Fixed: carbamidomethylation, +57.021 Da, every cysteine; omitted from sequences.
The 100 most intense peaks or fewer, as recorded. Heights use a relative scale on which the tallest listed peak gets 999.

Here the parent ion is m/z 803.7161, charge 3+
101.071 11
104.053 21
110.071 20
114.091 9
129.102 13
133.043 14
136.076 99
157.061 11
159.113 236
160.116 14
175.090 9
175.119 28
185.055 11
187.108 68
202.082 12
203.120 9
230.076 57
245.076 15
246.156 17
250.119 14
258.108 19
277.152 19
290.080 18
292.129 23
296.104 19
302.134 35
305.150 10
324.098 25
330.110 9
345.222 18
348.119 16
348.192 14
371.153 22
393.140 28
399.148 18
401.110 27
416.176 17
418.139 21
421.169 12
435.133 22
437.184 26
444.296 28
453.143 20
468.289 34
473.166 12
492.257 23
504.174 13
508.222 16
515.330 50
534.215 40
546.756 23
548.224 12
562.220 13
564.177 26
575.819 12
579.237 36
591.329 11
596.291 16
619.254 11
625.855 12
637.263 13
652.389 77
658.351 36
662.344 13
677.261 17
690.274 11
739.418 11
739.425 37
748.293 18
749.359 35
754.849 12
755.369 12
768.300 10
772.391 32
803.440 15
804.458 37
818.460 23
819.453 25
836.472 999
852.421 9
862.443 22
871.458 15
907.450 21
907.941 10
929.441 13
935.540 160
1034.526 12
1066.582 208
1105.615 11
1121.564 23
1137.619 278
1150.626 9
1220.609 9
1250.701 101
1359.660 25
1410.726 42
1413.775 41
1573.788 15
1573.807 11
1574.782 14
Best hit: SVDNYQECYLAMVPSHAVVAR
Certainty: 0.99
Modified residues: only the fixed ones | Monoisotopic mass: 2408.1253 Da | Bonds covered: 18 of 20 | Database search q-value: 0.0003
Labelled peaks:
- y1 +R, 175.119
- y2 +A, 246.156
- y3 +V, 345.222
- y4 +V, 444.296
- y5 +A, 515.330
- y6 +H, 652.389
- y7 +S, 739.418
- y8 +P, 836.472
- y9 +V, 935.540
- y10 +M, 1066.582
- y11 +A, 1137.619
- y12 +L, 1250.701
- y12^2, 625.855
- y13 +Y, 1413.775
- y14 +C, 1573.788
- b2 +SV, 187.108
- b3 +D, 302.134
- b4 +N, 416.176
- b5 +Y, 579.237
- y8-H2O, 818.460
- y8-NH3, 819.453
- b4-NH3, 399.148
- b5-NH3, 562.220
- b6-NH3, 690.274
- a2, 159.113
- DN-CO internal, 202.082
- DN internal, 230.076
- QE internal, 258.108
- YL internal, 277.152
- EC internal, 290.080
- YQ internal, 292.129
- YLA internal, 348.192
- DNY internal, 393.140
- QEC internal, 418.139
- YQE internal, 421.169
- ECY-H2O internal, 435.133
- CYL internal, 437.184
- ECY internal, 453.143
- PSHAV internal, 492.257
- CYLA internal, 508.222
- PSHAVV internal, 591.329
- imm Q, 101.071
- imm M, 104.053
- imm H, 110.071
- imm C(cam), 133.043
- imm Y, 136.076
- a2 M+1, 160.116
- y14 M+1, 1574.782

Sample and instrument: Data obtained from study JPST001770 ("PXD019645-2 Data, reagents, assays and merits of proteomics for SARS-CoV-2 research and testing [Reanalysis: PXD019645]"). The digest was prepared with trypsin. What were the spectra measured on? Orbitrap Fusion Lumos.